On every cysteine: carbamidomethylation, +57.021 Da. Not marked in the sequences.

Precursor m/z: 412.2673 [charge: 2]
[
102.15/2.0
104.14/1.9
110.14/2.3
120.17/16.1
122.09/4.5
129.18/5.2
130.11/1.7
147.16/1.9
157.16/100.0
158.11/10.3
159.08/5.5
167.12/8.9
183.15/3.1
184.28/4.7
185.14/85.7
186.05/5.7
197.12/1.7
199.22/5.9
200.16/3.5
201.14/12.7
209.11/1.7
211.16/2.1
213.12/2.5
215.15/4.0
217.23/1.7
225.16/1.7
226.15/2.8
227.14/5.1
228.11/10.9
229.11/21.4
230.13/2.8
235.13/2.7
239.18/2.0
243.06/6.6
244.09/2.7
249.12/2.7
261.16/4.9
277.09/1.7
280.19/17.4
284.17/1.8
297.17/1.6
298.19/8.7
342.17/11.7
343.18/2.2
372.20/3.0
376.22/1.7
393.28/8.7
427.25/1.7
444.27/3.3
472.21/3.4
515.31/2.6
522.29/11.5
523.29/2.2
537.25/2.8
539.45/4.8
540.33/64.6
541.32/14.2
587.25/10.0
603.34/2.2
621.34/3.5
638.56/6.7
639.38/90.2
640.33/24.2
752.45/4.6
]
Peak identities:
- a2, 157.16
- b2-H2O or y1-H2O, 167.12
- y1 or b2, 185.14
- y2-H2O, 280.19
- b3, 284.17
- y2, 298.19
- y3-H2O, 393.28
- y4-H2O, 522.29
- y4, 540.33
- y4 isotope, 541.32
- y5, 639.38
- y5 isotope, 640.33
- y6, 752.45
Putative IDs:
1. ALVELLR[+10.0083]	very high, 98%
Mods: a heavy SILAC label on R7; Molecular formula: C31[13C]6H68N6[15N]4O10; Monoisotopic mass: 822.5203 Da; Precursor error: -0.3 ppm; Bonds covered: 4 of 6; Protein: Rho guanine nucleotide exchange factor 2 (ARHGEF2, Q92974); Residues: 603-609; Taxon: Homo sapiens; Order taken from the database: E4-L5, L6-R7

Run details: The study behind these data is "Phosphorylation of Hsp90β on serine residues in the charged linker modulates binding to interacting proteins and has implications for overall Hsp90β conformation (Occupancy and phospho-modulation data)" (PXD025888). The specimen is from Homo sapiens. The mass spectrometer was Orbitrap Fusion. Low-resolution MS/MS; allow 0.5 m/z on fragment masses.